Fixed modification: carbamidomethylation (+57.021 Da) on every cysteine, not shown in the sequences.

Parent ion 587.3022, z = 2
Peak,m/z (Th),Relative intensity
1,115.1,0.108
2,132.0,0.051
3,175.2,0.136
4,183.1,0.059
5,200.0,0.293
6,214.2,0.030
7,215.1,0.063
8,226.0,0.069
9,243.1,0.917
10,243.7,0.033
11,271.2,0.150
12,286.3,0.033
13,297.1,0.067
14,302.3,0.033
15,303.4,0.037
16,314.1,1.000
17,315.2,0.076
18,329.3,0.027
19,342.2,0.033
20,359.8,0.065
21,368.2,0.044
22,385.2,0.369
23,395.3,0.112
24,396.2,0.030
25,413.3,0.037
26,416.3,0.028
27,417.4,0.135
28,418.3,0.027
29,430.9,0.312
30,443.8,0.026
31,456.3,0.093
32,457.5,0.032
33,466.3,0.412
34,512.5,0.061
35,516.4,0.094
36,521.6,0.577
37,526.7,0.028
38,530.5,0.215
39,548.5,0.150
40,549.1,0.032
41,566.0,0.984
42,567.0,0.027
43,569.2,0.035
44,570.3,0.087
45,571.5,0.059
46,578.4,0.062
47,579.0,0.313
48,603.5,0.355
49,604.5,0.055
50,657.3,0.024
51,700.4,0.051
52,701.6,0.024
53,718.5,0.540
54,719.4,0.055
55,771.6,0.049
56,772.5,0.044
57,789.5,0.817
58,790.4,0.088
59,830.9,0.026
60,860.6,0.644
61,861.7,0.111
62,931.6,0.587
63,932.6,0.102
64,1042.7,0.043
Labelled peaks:
175.2  y1+ +R
303.4  y2+ +K
417.4  y3+ +N
516.4  y4+ +V
603.5  y5+ +S
302.3  y5++
718.5  y6+ +D
359.8  y6++
789.5  y7+ +A
395.3  y7++
860.6  y8+ +A
430.9  y8++
931.6  y9+ +A
466.3  y9++
530.5  y10++ +Q
115.1  b1+ +(carb)-A
243.1  b2+ +Q
314.1  b3+ +A
385.2  b4+ +A
456.3  b5+ +A
700.4  y6-H2O+
1042.7  y10-NH3+
368.2  b4-NH3+
418.3  y3+ iso1
457.5  b5+ iso1
604.5  y5+ iso1
701.6  y6-H2O+ iso1
719.4  y6+ iso1
790.4  y7+ iso1
861.7  y8+ iso1
932.6  y9+ iso1
Candidate: (carb)-AQAAADSVNKR (high, 90%)
PTMs: carbamylation on the N-terminus
Molecular formula: C46H80N18O18
Theoretical neutral mass: 1172.5898 Da
Cleavages seen: 10 of 10
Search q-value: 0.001
Observed mass: 1172.590 Da
Order not shown by the fragments: none

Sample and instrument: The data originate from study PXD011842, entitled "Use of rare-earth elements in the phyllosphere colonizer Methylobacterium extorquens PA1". The sample was taken from Methylorubrum extorquens PA1. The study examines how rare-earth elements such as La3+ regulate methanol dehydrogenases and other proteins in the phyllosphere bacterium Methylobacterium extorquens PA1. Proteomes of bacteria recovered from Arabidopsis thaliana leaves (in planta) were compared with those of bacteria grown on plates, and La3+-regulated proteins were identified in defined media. Conditions of this sample: strain: PA1; material: bacterial cells. Digestion was done with trypsin. The instrument was Orbitrap Fusion, and the fragmentation method was HCD. Fragment m/z values are accurate only to about 0.5.